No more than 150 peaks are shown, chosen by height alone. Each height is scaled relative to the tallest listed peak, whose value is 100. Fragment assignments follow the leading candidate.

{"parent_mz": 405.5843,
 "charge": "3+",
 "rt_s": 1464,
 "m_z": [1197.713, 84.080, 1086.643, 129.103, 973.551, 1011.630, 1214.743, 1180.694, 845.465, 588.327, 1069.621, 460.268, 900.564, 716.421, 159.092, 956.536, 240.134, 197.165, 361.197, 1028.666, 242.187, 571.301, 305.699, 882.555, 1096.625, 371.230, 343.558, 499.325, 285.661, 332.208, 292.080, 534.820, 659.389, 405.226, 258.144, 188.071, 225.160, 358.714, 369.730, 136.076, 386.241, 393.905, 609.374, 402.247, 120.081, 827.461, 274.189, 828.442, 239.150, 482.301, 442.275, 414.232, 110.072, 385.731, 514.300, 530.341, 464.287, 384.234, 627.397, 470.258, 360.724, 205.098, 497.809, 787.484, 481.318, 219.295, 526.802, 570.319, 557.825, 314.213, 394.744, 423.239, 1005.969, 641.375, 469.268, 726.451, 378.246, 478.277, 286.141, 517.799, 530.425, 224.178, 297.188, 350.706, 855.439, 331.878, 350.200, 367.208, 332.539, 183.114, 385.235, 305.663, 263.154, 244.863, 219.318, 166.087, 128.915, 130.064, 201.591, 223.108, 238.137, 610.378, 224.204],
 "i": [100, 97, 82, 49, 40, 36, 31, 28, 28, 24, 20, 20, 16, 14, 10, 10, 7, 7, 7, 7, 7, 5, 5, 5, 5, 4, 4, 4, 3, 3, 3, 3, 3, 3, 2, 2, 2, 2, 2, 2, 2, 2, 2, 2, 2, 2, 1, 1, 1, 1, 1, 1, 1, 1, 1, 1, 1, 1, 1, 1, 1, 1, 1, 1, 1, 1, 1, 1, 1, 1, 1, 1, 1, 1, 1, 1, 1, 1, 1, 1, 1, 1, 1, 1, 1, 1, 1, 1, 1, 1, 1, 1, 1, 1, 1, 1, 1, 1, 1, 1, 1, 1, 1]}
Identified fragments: 205.098 y1 +W, 361.197 y2 +R, 460.268 y3 +V, 588.327 y4 +Q, 716.421 y5 +K, 358.714 y5++, 845.465 y6 +E, 423.239 y6++, 973.551 y7 +K, 1086.643 y8 +L, 242.187 b2 +KL, 499.325 b4 +KE, 314.213 b5++ +K, 378.246 b6++ +Q, 570.319 y4-H2O, 571.301 y4-NH3, 350.200 y5-NH3++, 827.461 y6-H2O, 828.442 y6-NH3, 414.232 y6-H2O++, 956.536 y7-NH3, 478.277 y7-H2O++, 1069.621 y8-NH3, 534.820 y8-H2O++, 224.178 b2-H2O, 225.160 b2-NH3, 481.318 b4-H2O, 482.301 b4-NH3, 305.699 b5-NH3++, 369.730 b6-NH3++, 1214.743 parent, 240.134 internal KE-H2O, 258.144 internal KE, 371.230 internal LKE, 384.234 internal QVR, 386.241 internal KEK, 514.300 internal KEKQ, 84.080 imm(K-NH3), 159.092 imm(W), 385.235 internal QVR isotope
Best candidate: KLKEKQVRW, probability 99%
Modified residues: none
Chemical formula: C56H95N17O13
Monoisotopic mass: 1213.7295 Da
Error: +1.3 ppm
Share of listed intensity explained: 59%
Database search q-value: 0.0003
Source protein: Ventricular zone-expressed PH domain-containing protein homolog 1 (VEPH1, Q14D04)
Position in protein: 722-730
Taxon: Homo sapiens
Order not shown by the fragments: none

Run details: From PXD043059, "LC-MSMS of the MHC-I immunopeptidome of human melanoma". The sample was prepared from Homo sapiens. Protease treatment was omitted before the peptides were measured. MS used: orbitrap.